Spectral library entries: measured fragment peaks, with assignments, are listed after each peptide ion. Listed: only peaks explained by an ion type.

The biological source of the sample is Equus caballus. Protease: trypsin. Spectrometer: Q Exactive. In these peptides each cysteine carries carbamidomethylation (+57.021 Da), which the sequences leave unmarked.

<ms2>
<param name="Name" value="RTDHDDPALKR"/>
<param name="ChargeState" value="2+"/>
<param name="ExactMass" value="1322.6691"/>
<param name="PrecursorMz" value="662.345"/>
<peak_mz>110.072 112.088 157.108 158.092 169.097 175.119 242.186 282.181 286.187 303.214 345.189 356.156 370.652 373.183 419.179 454.696 567.362 584.388 608.242 625.269 699.412 722.286 723.270 740.296 951.501 1021.467 1149.563</peak_mz>
<I>635 606 698 602 840 4941 537 295 629 195 375 723 611 4238 300 181 750 10000 638 1644 757 407 1282 6489 1114 301 512</I>
<assignment>"Imm-H" "Imm-R-NH3" "y1-H2O" "y1-NH3" "int PA" "y1" "int LK" "int PAL" "y2-NH3" "y2" "a3" "b3-NH3" "b6²⁺" "b3" "b7²⁺" "b8²⁺" "y5-NH3" "y5" "b5-NH3" "b5" "y6" "b6-H2O" "b6-NH3" "b6" "y8" "b9" "b10"</assignment>
</ms2>
Estimated probability: 0.99